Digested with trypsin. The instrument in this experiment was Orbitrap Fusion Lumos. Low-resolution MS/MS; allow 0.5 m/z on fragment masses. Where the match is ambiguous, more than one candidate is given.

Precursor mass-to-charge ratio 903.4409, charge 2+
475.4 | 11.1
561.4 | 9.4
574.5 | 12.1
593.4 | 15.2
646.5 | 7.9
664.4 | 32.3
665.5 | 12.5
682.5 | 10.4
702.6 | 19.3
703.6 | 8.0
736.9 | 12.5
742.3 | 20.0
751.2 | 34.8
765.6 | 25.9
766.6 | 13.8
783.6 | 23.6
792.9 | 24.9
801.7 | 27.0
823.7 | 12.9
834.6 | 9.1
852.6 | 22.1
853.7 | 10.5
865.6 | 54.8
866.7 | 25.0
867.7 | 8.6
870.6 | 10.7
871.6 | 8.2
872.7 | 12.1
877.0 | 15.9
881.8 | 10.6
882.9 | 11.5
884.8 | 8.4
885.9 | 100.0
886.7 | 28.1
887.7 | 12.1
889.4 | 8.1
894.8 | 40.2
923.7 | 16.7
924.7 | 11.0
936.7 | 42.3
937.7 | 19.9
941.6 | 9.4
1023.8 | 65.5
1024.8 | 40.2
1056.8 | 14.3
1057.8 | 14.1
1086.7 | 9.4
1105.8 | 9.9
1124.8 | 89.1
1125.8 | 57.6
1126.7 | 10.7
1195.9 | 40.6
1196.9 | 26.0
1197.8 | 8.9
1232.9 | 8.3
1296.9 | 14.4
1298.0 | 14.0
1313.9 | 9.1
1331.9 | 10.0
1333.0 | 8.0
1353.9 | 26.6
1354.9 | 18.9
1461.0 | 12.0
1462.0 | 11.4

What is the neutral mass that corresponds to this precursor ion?
1804.867 Da, found by subtracting 1.00728 from the m/z and multiplying the difference by 2.

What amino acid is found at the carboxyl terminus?
Lysine [K].

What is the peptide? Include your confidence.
{"GFTFGTATSAYQVEGAAK": 0.99}

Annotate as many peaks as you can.
1124.8 -> y11; 1023.8 -> y10; 1125.8 -> y11 13C; 865.6 -> y8; 936.7 -> y9; 1195.9 -> y12; 894.8 -> precursor-H2O^2; 1024.8 -> y10 13C; 751.2 -> y15^2; 664.4 -> b7-H2O; 801.7 -> y16^2; 1353.9 -> y14; 1196.9 -> y12 13C; 765.6 -> b8-H2O; 866.7 -> y8 13C; 783.6 -> b8; 852.6 -> b9-H2O; 937.7 -> y9 13C; 702.6 -> y7; 1354.9 -> y14 13C; 923.7 -> b10-H2O; 593.4 -> b6-H2O; 1296.9 -> y13; 1298.0 -> y13 13C; 766.6 -> b8-H2O 13C; 665.5 -> b7-H2O 13C; 574.5 -> y6; 1461.0 -> b14; 1462.0 -> b14 13C; 475.4 -> y5; 924.7 -> b10-H2O 13C; 870.6 -> b9; 853.7 -> b9-H2O 13C; 682.5 -> b7; 1331.9 -> b13; 1086.7 -> b11-H2O; 941.6 -> b10; 1313.9 -> b13-H2O; 1232.9 -> b12; 703.6 -> y7 13C; 1333.0 -> b13 13C

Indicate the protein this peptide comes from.
Glycoside hydrolase family 1 protein (SELMODRAFT_185578, D8T5C8), residues 31 to 48; it is shared, with other genes numbering 1.

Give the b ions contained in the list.
b7, b8, b9, b10, b12, b13 and b14.

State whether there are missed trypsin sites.
Zero missed sites.

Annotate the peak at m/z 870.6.
m/z 870.6 is identified as b9, representing the first 9 residues (GFTFGTATS), charge 1+.